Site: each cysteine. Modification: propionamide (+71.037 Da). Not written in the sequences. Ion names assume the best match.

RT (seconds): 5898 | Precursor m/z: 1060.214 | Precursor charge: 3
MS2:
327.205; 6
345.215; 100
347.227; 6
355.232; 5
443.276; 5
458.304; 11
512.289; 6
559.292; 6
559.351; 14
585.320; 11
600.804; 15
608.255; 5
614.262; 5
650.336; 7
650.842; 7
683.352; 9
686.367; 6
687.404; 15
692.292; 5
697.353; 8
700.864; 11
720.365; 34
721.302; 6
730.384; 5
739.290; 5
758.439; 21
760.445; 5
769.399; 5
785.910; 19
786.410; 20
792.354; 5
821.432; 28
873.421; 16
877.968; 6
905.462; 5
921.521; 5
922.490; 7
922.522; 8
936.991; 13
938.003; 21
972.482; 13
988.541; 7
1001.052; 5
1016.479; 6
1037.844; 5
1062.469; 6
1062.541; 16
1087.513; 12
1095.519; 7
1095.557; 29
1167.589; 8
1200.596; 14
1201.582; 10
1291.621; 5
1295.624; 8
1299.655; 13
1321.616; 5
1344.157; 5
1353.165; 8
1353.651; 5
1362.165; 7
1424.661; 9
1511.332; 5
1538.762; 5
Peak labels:
  345.215 y3
  458.304 y4
  559.351 y5
  687.404 y6
  758.439 y7
  921.521 y8
  1095.557 y9
  1295.624 y11
  1424.661 y12
  1291.621 y23^2+
  873.421 b8
  972.482 b9
  1087.513 b10
  1200.596 b11
  1299.655 b12
  327.205 y3-18
Ranked matches: {"LAINQGM[Oxidation]EVDLVTGLAIEEACYAQTIPTK": "99%"}
Formula: C138H228N34O47S2
Monoisotopic mass: 3177.5938 Da
Matched intensity: 41%
Protein match: Methylglutaconyl-CoA hydratase, mitochondrial (AUH, Q13825)
Protein's organism: Homo sapiens
Precursor neutral mass: 3177.620 Da
Residues whose order the peaks leave open: L1-G6, M7-E8, T13-I17, E19-A20, P27-K29

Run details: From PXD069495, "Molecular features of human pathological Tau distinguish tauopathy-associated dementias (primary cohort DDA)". In terms of species, the sample is from Homo sapiens. Experimental condition: material: cerebral cortex; clinical group: chronic traumatic encephalopathy; extract: sarkosyl-insoluble fraction. The proteins underwent trypsin digestion. Mass spectrometer used: timsTOF Pro.